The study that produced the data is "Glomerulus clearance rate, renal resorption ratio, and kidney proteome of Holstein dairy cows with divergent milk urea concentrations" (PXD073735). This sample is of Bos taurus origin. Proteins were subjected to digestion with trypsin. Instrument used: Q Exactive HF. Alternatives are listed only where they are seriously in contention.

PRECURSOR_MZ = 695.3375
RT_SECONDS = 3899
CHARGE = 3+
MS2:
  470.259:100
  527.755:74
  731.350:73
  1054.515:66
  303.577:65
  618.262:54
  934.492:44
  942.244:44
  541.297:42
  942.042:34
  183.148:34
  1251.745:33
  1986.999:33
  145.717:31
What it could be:
* FHDFALIDAPATEDAPPEK (confidence 90%)
Modified residues: none; Chemical formula: C95H138N22O31; Calculated monoisotopic mass: 2082.9898 Da; Matched intensity: 47%; Backbone bonds with an ion: 5 of 18; Protein: Barttin CLCNK type accessory subunit beta (BSND, A0ABI0P5Y7); Location: 238-256; Organism: Bos taurus; Precursor neutral mass: 2082.991 Da; Residues the ladder does not order: F1-A5, I7-A9, P10-D14, P16-K19
Peaks accounted for: 470.259 (y4) | 541.297 (y5) | 527.755 (y10²⁺) | 618.262 (b5) | 731.350 (b6)